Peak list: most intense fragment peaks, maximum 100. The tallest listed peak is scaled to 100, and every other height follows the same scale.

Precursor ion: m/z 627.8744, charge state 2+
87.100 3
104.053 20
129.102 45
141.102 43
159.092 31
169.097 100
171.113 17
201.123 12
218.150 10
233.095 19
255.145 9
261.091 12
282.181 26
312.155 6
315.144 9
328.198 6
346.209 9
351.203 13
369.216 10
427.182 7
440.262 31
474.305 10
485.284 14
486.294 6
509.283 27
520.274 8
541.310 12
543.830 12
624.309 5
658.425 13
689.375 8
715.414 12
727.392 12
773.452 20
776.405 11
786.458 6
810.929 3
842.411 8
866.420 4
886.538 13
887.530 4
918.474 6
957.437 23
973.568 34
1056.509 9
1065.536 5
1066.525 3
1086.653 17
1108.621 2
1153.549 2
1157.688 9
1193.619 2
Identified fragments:
ion	m/z
y(2)	218.15
y(3)	346.21
y(4)	474.31
y(6)	658.43
y(7)	773.45
y(8)	886.54
y(9)	973.57
y(10)	1086.65
y(10)++	543.83
y(11)	1157.69
b(2)	169.10
b(3)	282.18
b(4)	369.22
y(1)-H2O	129.10
y(2)-NH3	201.12
y(3)-H2O	328.20
b(4)-H2O	351.20
a(2)	141.10
Interpretation: PALSLDALKQAK
Certainty: 99%
Share of listed intensity explained: 53%
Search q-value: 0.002
Source protein: Sal-like protein 4 (Sall4, Q8BX22)
Position in protein: 283-294
Taxon: Mus musculus
Observed mass: 1253.734 Da
Specificity: one end was not made by the enzyme
Order not shown by the fragments: A7-L8, A11-K12

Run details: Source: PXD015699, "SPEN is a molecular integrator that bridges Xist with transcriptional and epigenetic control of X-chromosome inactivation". The biological source of the sample is Mus musculus. Conditions of this sample: material: nuclear extract; extract: GFP-trap immunoprecipitate. Enzyme: trypsin. Measured on Q Exactive HF-X (HCD).